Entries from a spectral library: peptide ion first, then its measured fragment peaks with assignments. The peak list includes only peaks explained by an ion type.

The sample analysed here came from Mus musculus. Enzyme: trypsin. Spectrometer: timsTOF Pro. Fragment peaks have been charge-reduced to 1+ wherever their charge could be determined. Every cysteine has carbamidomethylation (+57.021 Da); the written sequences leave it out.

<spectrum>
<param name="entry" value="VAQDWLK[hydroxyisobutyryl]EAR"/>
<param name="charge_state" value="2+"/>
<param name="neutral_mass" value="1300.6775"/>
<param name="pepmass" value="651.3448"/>
<MZ>1301.68 1131.58 1003.52 702.41 1202.62 589.33 889.49 600.27 888.49 375.20 713.36 1114.55</MZ>
<y>100 40 29 16 10 8 3 3 3 2 1 1</y>
<label>"precursor" "y8" "y7" "y5" "y9" "y4" "y6 iso1" "b5" "y6" "y3" "b6" "y8-NH3"</label>
</spectrum>
How sure: good, 90%

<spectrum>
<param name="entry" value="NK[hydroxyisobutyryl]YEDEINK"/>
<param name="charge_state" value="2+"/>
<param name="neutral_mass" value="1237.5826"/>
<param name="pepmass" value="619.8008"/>
<MZ>1238.59 910.42 747.35 329.18 1124.55 865.36 736.32 492.24 893.39</MZ>
<y>100 30 7 5 4 3 2 1 1</y>
<label>"precursor" "y7" "y6" "b2" "y8" "b6" "b5" "b3" "y7-NH3"</label>
</spectrum>
How sure: good, 90%

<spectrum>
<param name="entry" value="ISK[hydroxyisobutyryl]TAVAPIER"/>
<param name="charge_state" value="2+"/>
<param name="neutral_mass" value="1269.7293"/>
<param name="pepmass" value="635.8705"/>
<MZ>1270.73 856.49 755.44 585.33 684.40 514.30 686.41 397.24 516.30 579.33 415.25 569.33 838.47</MZ>
<y>100 30 28 25 17 11 9 7 6 5 5 2 1</y>
<label>"precursor" "y8" "y7" "y5" "y6" "y4" "b6" "b3-H2O" "b4" "y10++" "b3" "b5-H2O" "y8-H2O"</label>
</spectrum>
How sure: good, 90%